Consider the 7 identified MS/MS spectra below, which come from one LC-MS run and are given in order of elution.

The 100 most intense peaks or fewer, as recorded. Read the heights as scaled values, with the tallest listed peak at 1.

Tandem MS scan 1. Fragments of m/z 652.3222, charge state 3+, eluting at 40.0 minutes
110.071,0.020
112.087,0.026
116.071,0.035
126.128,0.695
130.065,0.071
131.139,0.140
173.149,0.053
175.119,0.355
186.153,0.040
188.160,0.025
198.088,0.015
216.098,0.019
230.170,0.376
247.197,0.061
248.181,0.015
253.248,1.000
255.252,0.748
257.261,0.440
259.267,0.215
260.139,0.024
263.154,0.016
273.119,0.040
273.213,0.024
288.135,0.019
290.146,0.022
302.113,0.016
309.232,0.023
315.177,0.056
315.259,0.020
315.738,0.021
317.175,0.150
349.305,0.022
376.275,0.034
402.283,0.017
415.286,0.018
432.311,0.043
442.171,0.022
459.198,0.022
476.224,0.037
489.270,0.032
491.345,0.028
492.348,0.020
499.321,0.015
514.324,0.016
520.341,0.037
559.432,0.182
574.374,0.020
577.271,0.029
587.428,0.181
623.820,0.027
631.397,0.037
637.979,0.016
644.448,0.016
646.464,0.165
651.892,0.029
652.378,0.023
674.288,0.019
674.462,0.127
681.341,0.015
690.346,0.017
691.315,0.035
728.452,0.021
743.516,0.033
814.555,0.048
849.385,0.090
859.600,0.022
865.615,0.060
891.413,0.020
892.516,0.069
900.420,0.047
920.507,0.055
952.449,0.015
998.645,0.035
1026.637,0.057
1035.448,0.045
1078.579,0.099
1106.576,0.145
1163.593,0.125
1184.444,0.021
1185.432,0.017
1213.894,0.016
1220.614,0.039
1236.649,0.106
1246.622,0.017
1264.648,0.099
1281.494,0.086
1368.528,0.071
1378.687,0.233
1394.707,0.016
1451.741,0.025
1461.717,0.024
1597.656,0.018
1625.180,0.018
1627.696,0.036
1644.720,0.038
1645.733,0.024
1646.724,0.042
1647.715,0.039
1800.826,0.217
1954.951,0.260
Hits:
* [+229.1629]-K[+229.1629]SPC[+45.9877]GEGTNTWDR [good, 90%]
Peaks accounted for: tag reporter 126.13; tag ion 230.17; y1 175.12; precursor 1954.95; b9 1378.69; a1 559.43; b1 587.43; a2 646.46; b6 1106.58; tag reporter 131.14; b2 674.46; b7 1163.59; a8 1236.65; a6 1078.58; b8 1264.65; y7 849.39; y11 1281.49; y12 1368.53; a4 892.52; b4 920.51; y9 1035.45; y2-NH3 273.12; y3 476.22; y5 691.32; a3 743.52; b5++ 489.27; y4 577.27; b8-H2O++ 623.82; Imm-R-NH3 112.09; b10-H2O 1461.72; y3-NH3 459.20; y2 290.15; y10 1184.44; y5-NH3 674.29; b8-H2O 1246.62; b9-NH3++ 681.34

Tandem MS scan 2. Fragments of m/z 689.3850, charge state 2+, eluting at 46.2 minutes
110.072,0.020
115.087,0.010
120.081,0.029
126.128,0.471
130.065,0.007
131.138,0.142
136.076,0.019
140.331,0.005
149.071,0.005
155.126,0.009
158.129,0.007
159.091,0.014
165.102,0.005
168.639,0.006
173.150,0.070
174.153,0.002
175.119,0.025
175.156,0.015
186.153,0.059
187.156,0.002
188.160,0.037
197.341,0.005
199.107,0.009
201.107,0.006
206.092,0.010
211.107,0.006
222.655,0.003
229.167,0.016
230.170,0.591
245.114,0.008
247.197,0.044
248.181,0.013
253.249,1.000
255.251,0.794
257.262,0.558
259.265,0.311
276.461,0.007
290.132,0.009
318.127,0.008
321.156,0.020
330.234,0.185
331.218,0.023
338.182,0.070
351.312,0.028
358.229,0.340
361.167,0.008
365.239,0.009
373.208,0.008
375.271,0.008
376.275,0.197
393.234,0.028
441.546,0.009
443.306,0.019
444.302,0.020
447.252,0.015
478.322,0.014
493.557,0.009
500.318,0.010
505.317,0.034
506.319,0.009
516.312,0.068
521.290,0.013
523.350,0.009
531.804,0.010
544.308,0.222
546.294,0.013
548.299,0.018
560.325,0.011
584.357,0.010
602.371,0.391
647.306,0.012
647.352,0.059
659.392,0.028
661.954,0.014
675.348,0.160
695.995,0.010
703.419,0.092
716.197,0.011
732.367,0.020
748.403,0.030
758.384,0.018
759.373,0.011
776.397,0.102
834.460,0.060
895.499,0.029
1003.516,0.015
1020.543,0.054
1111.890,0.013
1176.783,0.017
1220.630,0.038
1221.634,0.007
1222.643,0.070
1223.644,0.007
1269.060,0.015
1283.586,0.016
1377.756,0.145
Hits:
* (tmt)-QWMTPEK(tmt) [firm, 99%]
Elemental formula: C57[13C]8H102N12[15N]2O16S
Precursor mass error: +1.9 ppm
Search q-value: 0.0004
Peaks accounted for: tag ion 230.17; tag reporter 126.13; y3 602.37; b1 358.23; b2 544.31; y1 376.28; a1 330.23; b3 675.35; precursor 1377.76; tag reporter 131.14; b4 776.40; y4 703.42; a2 516.31; y5 834.46; a3 647.35; y6 1020.54; y2 505.32; a4 748.40; b4-H2O 758.38; y6-NH3 1003.52; Imm-W 159.09; b4-NH3 759.37; y3-H2O 584.36; y2 isotope 506.32

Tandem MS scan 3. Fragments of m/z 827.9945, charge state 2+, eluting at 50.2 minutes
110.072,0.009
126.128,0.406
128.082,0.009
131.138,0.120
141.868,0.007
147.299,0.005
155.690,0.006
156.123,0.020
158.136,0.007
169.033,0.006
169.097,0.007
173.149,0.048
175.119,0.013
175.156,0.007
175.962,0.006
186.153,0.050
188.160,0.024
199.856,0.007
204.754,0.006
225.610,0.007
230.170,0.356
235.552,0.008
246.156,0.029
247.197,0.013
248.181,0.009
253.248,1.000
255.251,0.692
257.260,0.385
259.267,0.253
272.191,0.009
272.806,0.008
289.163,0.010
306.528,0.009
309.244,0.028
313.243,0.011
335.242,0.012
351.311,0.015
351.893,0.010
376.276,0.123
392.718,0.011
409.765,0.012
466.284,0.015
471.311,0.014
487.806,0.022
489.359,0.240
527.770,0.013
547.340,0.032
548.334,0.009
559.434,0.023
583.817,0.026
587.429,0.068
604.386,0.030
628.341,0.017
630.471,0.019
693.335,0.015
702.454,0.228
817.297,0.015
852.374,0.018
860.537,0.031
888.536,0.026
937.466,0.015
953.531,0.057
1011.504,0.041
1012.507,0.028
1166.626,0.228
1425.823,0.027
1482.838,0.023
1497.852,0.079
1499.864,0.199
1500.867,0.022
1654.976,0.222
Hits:
* (tmt)-K(tmt)DWYDIK(tmt) [firm, 99%]
Elemental formula: C70[13C]12H126N13[15N]3O19
Precursor mass error: +2.8 ppm
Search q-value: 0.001
Peaks accounted for: tag reporter 126.13; tag ion 230.17; y2 489.36; b5 1166.63; b2 702.45; precursor 1654.98; y1 376.28; tag reporter 131.14; b1 587.43; y5 953.53; a3 860.54; y3 604.39; b3 888.54; b5++ 583.82; a1 559.43

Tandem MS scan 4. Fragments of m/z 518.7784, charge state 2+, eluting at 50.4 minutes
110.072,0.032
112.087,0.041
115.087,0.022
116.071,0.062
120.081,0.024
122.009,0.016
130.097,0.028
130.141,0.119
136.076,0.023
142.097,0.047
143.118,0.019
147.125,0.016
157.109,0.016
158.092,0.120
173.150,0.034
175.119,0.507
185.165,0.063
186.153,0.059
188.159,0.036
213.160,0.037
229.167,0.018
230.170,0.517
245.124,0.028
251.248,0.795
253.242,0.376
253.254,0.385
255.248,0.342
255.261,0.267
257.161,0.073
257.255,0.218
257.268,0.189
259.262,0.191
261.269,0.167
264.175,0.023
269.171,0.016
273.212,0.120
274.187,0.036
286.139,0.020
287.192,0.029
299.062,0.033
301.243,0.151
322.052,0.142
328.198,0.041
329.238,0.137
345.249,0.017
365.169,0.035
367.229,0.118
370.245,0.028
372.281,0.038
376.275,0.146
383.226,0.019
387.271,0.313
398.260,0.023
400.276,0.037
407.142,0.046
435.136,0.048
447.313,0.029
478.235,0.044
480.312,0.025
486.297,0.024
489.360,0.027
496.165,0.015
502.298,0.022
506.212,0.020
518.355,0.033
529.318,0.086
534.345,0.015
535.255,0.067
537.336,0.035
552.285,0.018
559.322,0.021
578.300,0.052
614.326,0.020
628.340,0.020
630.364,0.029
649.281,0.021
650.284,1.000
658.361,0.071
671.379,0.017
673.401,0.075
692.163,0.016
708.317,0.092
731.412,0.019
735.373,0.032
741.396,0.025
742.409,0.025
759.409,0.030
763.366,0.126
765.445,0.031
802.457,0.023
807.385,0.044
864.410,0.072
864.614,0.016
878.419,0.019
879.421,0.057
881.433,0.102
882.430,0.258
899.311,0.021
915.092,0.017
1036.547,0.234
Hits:
* [+229.1629]-VC[+45.9877]GDLVR [good, 90%]
Protein's organism: Pisum sativum
Peaks accounted for: b4 650.28; tag ion 230.17; y1 175.12; y3 387.27; precursor 1036.55; a1 301.24; internal-C[+45.9877]GD 322.05; b1 329.24; b5 763.37; y1-NH3 158.09; tag reporter 130.14; y6 708.32; y2-NH3 257.16; b3 535.26; internal-C[+45.9877]GDL 435.14; b2 478.24; Imm-R-NH3 112.09; y2 274.19; a5 735.37; y3-NH3 370.25; y4 502.30; y5 559.32; internal-GDL 286.14; y1-H2O 157.11

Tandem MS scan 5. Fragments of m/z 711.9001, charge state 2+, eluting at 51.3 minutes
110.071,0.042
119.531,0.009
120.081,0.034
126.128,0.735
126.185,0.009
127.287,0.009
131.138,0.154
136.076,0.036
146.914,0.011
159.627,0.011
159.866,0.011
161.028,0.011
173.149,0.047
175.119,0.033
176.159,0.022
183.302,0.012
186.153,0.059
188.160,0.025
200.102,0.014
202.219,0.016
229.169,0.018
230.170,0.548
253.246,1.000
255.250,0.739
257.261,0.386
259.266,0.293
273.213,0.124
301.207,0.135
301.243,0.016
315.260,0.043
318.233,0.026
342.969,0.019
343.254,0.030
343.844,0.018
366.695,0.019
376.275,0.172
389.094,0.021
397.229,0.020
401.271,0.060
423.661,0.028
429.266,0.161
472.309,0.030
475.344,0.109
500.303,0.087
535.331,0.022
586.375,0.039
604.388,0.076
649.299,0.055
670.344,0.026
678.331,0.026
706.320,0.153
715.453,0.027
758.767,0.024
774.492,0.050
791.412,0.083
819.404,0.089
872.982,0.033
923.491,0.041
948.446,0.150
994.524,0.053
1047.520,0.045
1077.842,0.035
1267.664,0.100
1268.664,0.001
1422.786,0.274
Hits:
* [+229.1629]-AQAC[+45.9877]GIEVK[+229.1629] [good, 90%]
Protein's organism: Pisum sativum
Peaks accounted for: tag reporter 126.13; tag ion 230.17; precursor 1422.79; y1 376.28; b2 429.27; tag reporter 131.14; b5 706.32; b7 948.45; b1 301.21; a1 273.21; y2 475.34; b6 819.40; b3 500.30; a6 791.41; y3 604.39; a2 401.27; b4 649.30; y7 994.52; y5 774.49; b8 1047.52; y6 923.49; y3-H2O 586.38; a3 472.31; a5 678.33

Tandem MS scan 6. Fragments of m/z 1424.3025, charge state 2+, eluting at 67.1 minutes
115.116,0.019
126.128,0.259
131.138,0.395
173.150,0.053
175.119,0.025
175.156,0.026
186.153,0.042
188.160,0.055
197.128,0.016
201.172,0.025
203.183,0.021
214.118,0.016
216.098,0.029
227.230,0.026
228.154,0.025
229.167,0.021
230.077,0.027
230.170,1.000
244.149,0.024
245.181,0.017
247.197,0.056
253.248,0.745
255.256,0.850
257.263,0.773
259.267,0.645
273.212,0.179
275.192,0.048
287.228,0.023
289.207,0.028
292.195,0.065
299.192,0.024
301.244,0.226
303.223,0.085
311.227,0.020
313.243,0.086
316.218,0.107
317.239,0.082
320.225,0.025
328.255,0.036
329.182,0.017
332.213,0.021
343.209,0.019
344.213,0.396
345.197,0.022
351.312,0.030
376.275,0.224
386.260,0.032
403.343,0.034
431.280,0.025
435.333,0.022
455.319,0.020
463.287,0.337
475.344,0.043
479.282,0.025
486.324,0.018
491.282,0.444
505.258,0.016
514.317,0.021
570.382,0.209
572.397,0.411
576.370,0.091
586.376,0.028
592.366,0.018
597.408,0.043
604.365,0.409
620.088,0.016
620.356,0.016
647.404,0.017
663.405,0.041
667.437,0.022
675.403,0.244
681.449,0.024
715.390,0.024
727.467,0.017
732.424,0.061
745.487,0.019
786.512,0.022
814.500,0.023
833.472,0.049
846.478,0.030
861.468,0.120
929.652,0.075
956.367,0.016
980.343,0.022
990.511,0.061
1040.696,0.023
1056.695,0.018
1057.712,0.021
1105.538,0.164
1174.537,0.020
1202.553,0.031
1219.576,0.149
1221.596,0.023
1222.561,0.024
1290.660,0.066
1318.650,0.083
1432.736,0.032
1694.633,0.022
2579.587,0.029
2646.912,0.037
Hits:
* (tmt)-NFLAGEEDNVISQIQK(tmt)QVK(tmt) [good, 90%]
Elemental formula: C118[13C]12H214N29[15N]3O38
Precursor mass error: -7.2 ppm
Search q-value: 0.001
Protein's organism: Pisum sativum
Peaks accounted for: tag ion 230.17; b2 491.28; b3 604.37; b1 344.21; tag reporter 131.14; a2 463.29; tag reporter 126.13; b4 675.40; y1 376.28; b8 1105.54; b9 1219.58; b6 861.47; a1 316.22; a3 576.37; b10 1318.65; a10 1290.66; b7 990.51; b5 732.42; a6 833.47; y2 475.34; b9-NH3 1202.55; y3-NH3 586.38; internal-QIQK(tmt) 727.47; internal-ISQ 329.18; a4 647.40

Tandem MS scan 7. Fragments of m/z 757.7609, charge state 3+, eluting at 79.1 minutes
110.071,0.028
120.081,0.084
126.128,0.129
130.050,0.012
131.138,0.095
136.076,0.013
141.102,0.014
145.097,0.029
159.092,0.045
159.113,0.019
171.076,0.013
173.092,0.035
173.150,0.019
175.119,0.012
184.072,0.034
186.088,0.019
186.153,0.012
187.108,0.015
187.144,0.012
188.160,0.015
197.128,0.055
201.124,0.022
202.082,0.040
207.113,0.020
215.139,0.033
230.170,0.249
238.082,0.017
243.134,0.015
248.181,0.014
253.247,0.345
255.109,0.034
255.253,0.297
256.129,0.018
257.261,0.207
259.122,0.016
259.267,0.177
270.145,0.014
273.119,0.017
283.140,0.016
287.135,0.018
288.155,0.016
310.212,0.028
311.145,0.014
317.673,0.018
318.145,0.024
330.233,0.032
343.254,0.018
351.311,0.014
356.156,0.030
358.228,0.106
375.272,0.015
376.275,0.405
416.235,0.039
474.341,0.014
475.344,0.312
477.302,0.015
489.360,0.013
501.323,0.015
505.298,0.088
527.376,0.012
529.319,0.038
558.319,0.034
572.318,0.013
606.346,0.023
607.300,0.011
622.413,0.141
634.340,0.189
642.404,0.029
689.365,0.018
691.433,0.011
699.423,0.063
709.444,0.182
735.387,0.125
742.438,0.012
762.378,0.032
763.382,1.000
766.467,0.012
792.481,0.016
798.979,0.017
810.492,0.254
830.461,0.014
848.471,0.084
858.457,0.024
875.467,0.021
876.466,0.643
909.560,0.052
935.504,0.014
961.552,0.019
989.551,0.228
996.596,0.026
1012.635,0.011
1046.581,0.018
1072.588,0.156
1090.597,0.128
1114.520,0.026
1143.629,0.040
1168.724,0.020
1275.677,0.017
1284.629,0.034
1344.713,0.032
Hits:
* (tmt)-QFEEILTANSVTSFVK(tmt) [firm, 99%]
Elemental formula: C98[13C]8H169N21[15N]2O31
Precursor mass error: +2.0 ppm
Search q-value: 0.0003
Protein's organism: Pisum sativum
Peaks accounted for: b4 763.38; b5 876.47; y1 376.28; y2 475.34; y5 810.49; tag ion 230.17; b6 989.55; b3 634.34; y4 709.44; b7-H2O 1072.59; y3 622.41; tag reporter 126.13; b7 1090.60; a4 735.39; b1 358.23; tag reporter 131.14; b2 505.30; a5 848.47; Imm-F 120.08; internal-LT-H2O 197.13; y6 909.56; internal-NS 202.08; b8-H2O 1143.63; internal-TA 173.09; internal-NS-H2O 184.07; internal-ANS-H2O 255.11; internal-LT 215.14; a1 330.23; internal-TA-CO 145.10; y7 996.60; b5-H2O 858.46; a3 606.35; internal-VT 201.12; internal-AN 186.09; internal-SV-CO 159.11; a6 961.55; internal-TAN 287.14; internal-ANS 273.12; b9 1275.68; y5-H2O 792.48; internal-SVT 288.16; a2 477.30; internal-SV 187.11; internal-EI 243.13; internal-SVT-H2O 270.15; internal-LT-CO 187.14; y4-H2O 691.43

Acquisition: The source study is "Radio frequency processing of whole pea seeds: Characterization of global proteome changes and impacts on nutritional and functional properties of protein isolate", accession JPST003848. Sample from Lathyrus oleraceus subsp. oleraceus. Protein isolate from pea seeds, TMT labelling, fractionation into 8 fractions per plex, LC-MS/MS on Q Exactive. Conditions of this sample: material: seed protein isolate. The protease here was trypsin. Mass spectrometer: Q Exactive.